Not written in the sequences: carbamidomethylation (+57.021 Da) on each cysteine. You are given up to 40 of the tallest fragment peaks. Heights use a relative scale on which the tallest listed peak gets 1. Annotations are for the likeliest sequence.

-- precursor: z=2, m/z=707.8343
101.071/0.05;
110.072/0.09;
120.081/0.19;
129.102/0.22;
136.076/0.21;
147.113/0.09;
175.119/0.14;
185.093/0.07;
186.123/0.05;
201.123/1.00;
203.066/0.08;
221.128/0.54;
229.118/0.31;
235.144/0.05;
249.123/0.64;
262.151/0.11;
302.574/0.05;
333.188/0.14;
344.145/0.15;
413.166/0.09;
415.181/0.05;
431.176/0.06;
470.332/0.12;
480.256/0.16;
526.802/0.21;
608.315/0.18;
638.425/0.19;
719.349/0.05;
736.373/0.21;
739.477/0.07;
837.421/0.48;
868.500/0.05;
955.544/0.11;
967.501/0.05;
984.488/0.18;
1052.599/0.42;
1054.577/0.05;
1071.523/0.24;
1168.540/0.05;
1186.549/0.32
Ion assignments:
101.07: Q immonium
120.08: F immonium
175.12: y1
201.12: a2
203.07: DS internal
221.13: FT-CO internal
229.12: b2
249.12: FT internal
262.15: y2
333.19: y3
344.15: b3
413.17: b4-H2O
431.18: b4
480.26: y4
608.32: y5
719.35: y6-NH3
736.37: y6
837.42: y7
984.49: y8
1071.52: y9
1168.54: y10-H2O
1186.55: y10
Best candidate: DIDSFTQQFASR [firm]
PTMs: none | Elemental formula: C61H91N17O22 | Calculated mass: 1413.6525 Da | Precursor mass error: +1.1 ppm | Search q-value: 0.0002 | Observed mass: 1413.654 Da | Order not shown by the fragments: D1-I2

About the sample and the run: Proteins were cut into peptides with trypsin. Spectrometer: Q Exactive HF.